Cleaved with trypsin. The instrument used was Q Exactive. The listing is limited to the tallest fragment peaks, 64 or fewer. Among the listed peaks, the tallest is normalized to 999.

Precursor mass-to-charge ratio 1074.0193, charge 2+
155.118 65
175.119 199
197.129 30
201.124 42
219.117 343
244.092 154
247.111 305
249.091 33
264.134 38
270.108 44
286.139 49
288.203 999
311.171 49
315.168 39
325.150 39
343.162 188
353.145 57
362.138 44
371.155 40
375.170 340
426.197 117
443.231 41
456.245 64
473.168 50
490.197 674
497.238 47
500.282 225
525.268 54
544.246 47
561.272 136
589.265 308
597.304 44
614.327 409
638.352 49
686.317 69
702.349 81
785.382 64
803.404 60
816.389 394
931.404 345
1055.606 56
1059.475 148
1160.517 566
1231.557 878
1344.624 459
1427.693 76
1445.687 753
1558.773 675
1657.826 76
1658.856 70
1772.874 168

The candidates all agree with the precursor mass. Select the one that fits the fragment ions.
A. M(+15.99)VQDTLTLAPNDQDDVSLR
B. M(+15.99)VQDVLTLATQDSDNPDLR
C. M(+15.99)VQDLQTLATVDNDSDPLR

The answer is B, M(+15.99)VQDVLTLATQDSDNPDLR.

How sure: secure, 99%
Labelled peaks:
  175.119 y(1)
  219.117 a(2)
  244.092 int. QD
  247.111 b(2)
  288.203 y(2)
  311.171 b(3)-CH4SO
  343.162 int. VQD
  375.170 b(3)
  426.197 b(4)-CH4SO
  456.245 int. QDVL
  473.168 b(4)-NH3
  490.197 b(4)
  500.282 y(4)
  525.268 b(5)-CH4SO
  561.272 a(5)
  589.265 b(5)
  597.304 y(5)-NH3
  614.327 y(5)
  638.352 b(6)-CH4SO
  702.349 b(6)
  785.382 b(7)-H2O
  803.404 b(7)
  816.389 y(7)
  931.404 y(8)
  1059.475 y(9)
  1160.517 y(10)
  1231.557 y(11)
  1427.693 y(13)-H2O
  1445.687 y(13)
  1558.773 y(14)
  1657.826 y(15)
  1772.874 y(16)